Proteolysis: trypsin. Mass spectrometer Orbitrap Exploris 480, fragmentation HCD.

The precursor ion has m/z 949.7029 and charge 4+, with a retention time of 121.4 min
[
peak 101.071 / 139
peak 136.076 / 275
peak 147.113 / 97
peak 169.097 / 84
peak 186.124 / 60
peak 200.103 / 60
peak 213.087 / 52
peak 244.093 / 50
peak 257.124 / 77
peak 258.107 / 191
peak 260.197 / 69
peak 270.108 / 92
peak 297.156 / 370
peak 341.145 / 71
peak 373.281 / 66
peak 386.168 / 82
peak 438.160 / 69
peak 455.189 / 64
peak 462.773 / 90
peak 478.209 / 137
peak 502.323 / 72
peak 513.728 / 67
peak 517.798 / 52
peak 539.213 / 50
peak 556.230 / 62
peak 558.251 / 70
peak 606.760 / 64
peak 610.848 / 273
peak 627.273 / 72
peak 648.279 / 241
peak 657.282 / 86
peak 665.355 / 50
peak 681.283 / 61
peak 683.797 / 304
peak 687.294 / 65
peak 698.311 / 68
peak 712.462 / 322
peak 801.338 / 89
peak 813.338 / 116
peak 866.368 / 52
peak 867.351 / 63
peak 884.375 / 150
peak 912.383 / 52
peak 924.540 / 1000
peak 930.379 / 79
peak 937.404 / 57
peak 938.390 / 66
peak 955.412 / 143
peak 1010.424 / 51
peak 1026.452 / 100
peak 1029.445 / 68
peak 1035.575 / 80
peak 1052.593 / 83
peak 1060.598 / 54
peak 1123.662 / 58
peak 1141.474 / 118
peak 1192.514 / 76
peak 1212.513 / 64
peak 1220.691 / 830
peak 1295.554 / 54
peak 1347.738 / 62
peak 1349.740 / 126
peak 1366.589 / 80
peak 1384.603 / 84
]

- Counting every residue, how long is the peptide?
  37 amino acid residues.

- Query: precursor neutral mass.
  Applying (m/z − 1.00728) × 4 yields 3794.782 Da.

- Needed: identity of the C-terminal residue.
  Lysine (K).

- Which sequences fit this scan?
  NGPDATAADAAADATAYVENETAQQEPAQPDPIELLK
ID confidence: 0.99

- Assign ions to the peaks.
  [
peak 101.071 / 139 [Imm-Q]
peak 136.076 / 275 [Imm-Y]
peak 147.113 / 97 [y1]
peak 169.097 / 84 [int PA]
peak 186.124 / 60 [?]
peak 200.103 / 60 [int AQ]
peak 213.087 / 52 [int PD]
peak 244.093 / 50 [int EN]
peak 257.124 / 77 [int QQ]
peak 258.107 / 191 [int QE]
peak 260.197 / 69 [y2]
peak 270.108 / 92 [int GPD]
peak 297.156 / 370 [int PAQ]
peak 341.145 / 71 [int QPD]
peak 373.281 / 66 [y3]
peak 386.168 / 82 [int QQE]
peak 438.160 / 69 [b5-NH3]
peak 455.189 / 64 [b5]
peak 462.773 / 90 [y8 2+]
peak 478.209 / 137 [?]
peak 502.323 / 72 [y4]
peak 513.728 / 67 [?]
peak 517.798 / 52 [y9-H2O 2+]
peak 539.213 / 50 [b6-NH3]
peak 556.230 / 62 [?]
peak 558.251 / 70 [?]
peak 606.760 / 64 [?]
peak 610.848 / 273 [y11 2+]
peak 627.273 / 72 [b7]
peak 648.279 / 241 [?]
peak 657.282 / 86 [?]
peak 665.355 / 50 [int PDPIEL]
peak 681.283 / 61 [b8-NH3]
peak 683.797 / 304 [?]
peak 687.294 / 65 [?]
peak 698.311 / 68 [b8]
peak 712.462 / 322 [y6]
peak 801.338 / 89 [?]
peak 813.338 / 116 [b9]
peak 866.368 / 52 [b10-H2O]
peak 867.351 / 63 [b10-NH3]
peak 884.375 / 150 [b10]
peak 912.383 / 52 [?]
peak 924.540 / 1000 [y8]
peak 930.379 / 79 [?]
peak 937.404 / 57 [b11-H2O]
peak 938.390 / 66 [b11-NH3]
peak 955.412 / 143 [b11]
peak 1010.424 / 51 [?]
peak 1026.452 / 100 [b12]
peak 1029.445 / 68 [?]
peak 1035.575 / 80 [y9-NH3]
peak 1052.593 / 83 [y9]
peak 1060.598 / 54 [?]
peak 1123.662 / 58 [?]
peak 1141.474 / 118 [b13]
peak 1192.514 / 76 [?]
peak 1212.513 / 64 [b14]
peak 1220.691 / 830 [y11]
peak 1295.554 / 54 [b15-H2O]
peak 1347.738 / 62 [?]
peak 1349.740 / 126 [y12]
peak 1366.589 / 80 [b16-H2O]
peak 1384.603 / 84 [b16]
]